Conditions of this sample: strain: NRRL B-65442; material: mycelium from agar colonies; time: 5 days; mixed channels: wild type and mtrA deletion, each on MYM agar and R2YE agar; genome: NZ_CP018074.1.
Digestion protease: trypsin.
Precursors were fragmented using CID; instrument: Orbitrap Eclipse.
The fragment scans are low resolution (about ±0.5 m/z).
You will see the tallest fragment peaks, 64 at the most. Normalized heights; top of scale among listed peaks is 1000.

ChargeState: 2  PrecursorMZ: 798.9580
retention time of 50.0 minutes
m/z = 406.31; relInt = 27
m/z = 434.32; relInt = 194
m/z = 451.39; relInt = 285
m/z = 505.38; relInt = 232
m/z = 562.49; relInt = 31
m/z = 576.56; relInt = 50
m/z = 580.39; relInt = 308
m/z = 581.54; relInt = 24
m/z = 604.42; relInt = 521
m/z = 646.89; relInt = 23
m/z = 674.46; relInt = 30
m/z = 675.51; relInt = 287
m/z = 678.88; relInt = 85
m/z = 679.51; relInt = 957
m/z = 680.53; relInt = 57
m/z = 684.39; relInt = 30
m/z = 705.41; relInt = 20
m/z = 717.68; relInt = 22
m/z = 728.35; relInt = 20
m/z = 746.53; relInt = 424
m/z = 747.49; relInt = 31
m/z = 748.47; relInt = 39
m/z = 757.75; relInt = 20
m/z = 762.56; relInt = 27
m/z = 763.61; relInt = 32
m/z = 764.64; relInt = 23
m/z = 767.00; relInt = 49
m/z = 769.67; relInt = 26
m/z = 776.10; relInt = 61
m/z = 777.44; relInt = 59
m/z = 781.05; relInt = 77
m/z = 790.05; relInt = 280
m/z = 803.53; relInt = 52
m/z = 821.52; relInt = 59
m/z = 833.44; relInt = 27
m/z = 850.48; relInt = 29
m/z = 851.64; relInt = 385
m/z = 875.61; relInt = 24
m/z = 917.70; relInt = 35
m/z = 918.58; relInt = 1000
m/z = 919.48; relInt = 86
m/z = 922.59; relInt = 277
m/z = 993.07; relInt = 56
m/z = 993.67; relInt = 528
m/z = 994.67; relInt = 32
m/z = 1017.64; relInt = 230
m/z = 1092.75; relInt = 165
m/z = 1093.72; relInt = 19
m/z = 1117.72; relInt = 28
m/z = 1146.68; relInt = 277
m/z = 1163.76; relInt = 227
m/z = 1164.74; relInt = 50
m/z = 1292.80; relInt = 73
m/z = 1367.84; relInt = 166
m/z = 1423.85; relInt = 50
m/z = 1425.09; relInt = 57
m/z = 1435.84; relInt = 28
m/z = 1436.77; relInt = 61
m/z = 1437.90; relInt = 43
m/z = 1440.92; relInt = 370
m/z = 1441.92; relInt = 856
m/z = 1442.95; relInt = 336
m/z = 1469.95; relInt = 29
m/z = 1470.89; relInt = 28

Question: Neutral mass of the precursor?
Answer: By the relation M = (m/z − 1.00728) × 2, M is 1595.901 Da.

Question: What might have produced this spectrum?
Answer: (tmtpro)-EAVAAGDVEK(tmtpro), 0.99

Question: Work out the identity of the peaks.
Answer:
a1	406.31
b1	434.32
y1	451.39
b2	505.38
y2-H2O	562.49
a3	576.56
y2	580.39
y2 isotope	581.54
b3	604.42
b4	675.51
y3	679.51
y3 isotope	680.53
b5	746.53
b5 isotope	747.49
y4-NH3	777.44
precursor-H2O 2+	790.05
b6	803.53
y5	851.64
b7	918.58
b7 isotope	919.48
y6	922.59
y7	993.67
y7 isotope	994.67
b8	1017.64
y8	1092.75
y8 isotope	1093.72
b9	1146.68
y9	1163.76
y9 isotope	1164.74

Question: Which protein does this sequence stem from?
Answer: Small ribosomal subunit protein bS20 (rpsT, A0A5P2D7P3), residues 37 to 46.

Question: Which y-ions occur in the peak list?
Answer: y1, y2, y3, y5, y6, y7, y8 and y9.

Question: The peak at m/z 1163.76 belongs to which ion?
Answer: The identity of the m/z 1163.76 peak is y9: the last 9 residues (AVAAGDVEK), charge 1+.

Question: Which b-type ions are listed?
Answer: b1, b2, b3, b4, b5, b6, b7, b8 and b9.